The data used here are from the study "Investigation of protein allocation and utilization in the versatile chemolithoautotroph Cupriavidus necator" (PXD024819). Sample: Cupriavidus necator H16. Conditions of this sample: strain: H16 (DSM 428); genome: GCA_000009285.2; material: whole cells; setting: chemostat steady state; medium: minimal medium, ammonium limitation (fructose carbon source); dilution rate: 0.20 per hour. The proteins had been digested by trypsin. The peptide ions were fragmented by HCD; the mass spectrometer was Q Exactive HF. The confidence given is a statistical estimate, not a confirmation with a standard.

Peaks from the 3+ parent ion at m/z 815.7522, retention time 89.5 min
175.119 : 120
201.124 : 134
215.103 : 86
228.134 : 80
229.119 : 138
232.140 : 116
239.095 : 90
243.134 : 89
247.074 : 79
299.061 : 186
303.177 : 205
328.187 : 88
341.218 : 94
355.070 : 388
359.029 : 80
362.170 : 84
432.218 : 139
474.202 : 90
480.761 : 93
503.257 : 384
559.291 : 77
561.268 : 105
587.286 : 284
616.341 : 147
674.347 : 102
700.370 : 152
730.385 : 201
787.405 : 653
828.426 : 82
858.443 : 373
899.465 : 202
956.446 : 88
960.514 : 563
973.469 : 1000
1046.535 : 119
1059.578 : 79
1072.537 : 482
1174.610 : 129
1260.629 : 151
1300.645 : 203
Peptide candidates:
#1 MDLNLIQAFVDIVDAGNLAEAGR: firm
Mods: none
Mass error: -0.9 ppm
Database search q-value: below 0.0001
Protein: LysR family transcriptional regulator (H16_A3352, Q0K6F0)
Location: 1-23
Order not fixed by the main ion series: M1-D2, L3-N4
Assignments:
175.119 : 120 = y1
201.124 : 134 = internal-DL-CO
215.103 : 86 = internal-VD
228.134 : 80 = internal-LN
229.119 : 138 = internal-DL
232.140 : 116 = y2
239.095 : 90 = n/a
243.134 : 89 = n/a
247.074 : 79 = b2
299.061 : 186 = n/a
303.177 : 205 = y3
328.187 : 88 = internal-VDI
341.218 : 94 = internal-LNL
355.070 : 388 = n/a
359.029 : 80 = n/a
362.170 : 84 = internal-FVD
432.218 : 139 = y4
474.202 : 90 = b4
480.761 : 93 = n/a
503.257 : 384 = y5
559.291 : 77 = a5
561.268 : 105 = n/a
587.286 : 284 = b5
616.341 : 147 = y6
674.347 : 102 = n/a
700.370 : 152 = b6
730.385 : 201 = y7
787.405 : 653 = y8
828.426 : 82 = b7
858.443 : 373 = y9
899.465 : 202 = b8
956.446 : 88 = y10-NH3
960.514 : 563 = n/a
973.469 : 1000 = y10
1046.535 : 119 = b9
1059.578 : 79 = n/a
1072.537 : 482 = y11
1174.610 : 129 = n/a
1260.629 : 151 = b11
1300.645 : 203 = y13